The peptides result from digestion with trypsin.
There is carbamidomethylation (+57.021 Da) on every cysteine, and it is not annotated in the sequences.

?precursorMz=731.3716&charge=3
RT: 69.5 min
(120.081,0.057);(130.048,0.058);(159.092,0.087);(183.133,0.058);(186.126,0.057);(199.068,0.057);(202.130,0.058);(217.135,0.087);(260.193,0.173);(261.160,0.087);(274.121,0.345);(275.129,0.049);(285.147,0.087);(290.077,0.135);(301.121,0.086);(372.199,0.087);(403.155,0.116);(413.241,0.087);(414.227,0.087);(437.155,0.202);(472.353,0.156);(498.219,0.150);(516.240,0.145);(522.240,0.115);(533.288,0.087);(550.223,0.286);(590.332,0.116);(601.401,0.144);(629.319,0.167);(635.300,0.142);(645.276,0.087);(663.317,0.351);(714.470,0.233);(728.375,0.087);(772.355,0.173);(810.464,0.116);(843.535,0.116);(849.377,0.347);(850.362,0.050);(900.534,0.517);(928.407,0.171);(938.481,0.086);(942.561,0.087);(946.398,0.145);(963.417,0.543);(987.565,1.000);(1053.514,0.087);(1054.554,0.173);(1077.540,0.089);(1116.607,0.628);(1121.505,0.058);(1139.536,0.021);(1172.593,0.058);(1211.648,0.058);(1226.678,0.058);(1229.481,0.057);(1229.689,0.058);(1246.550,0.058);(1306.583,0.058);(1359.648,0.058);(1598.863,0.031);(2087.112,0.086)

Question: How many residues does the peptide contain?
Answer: Peptide length = 19 residues.

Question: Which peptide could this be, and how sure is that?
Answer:
1. ICEFLGENLESGELELVLK, probability 99%

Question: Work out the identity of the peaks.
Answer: 260.19 y2; 472.35 y4; 714.47 y6; 900.53 y8; 987.57 y9; 1116.61 y10; 1229.69 y11; 274.12 b2; 403.16 b3; 550.22 b4; 663.32 b5; 849.38 b7; 963.42 b8; 728.38 y13-NH3++; 946.40 b8-NH3; 522.24 a4; 261.16 internal-FL; 290.08 internal-CE; 120.08 imm. F; 275.13 b2 13C